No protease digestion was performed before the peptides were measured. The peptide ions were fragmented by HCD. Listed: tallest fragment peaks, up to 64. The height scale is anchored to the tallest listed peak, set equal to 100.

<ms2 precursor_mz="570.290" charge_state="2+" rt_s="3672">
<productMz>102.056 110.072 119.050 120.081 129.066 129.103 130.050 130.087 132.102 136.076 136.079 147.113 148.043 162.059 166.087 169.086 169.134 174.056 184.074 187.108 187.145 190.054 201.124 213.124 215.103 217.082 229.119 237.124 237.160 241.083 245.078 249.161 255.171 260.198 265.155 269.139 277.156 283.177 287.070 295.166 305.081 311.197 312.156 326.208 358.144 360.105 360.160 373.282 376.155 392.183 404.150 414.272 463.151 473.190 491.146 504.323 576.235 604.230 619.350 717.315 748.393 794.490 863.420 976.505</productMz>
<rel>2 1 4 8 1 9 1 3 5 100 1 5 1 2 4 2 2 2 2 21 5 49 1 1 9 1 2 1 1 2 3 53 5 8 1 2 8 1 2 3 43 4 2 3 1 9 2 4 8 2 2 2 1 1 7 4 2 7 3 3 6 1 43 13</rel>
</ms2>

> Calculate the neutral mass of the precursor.
The m/z less the proton mass (1.00728), all multiplied by 2, is 1138.565 Da.

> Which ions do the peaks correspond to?
102.056,imm E
129.103,y1-H2O
130.087,y1-NH3
136.076,imm Y
147.113,y1
201.124,int(LD-CO)
217.082,int(DE-CO)
229.119,int(LD)
245.078,int(DE)
249.161,a2
260.198,y2
277.156,b2
360.105,int(DED)
360.160,int(DML)
373.282,y3
392.183,b3
473.190,int(LDED)
491.146,int(DEDM)
504.323,y4
619.350,y5
748.393,y6
863.420,y7
976.505,y8

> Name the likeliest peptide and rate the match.
YLDEDMLLK
Probability: 99%
Also possible: -

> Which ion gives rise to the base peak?
The ion imm Y accounts for m/z 136.076: the immonium ion of tyrosine.

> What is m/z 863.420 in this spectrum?
Peak at m/z 863.420, assigned y7: the last 7 residues (DEDMLLK), charge 1+.

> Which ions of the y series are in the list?
y1, y2, y3, y4, y5, y6, y7 and y8.

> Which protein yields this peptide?
Secretogranin-2 (Scg2, Q03517), residues 584 to 592.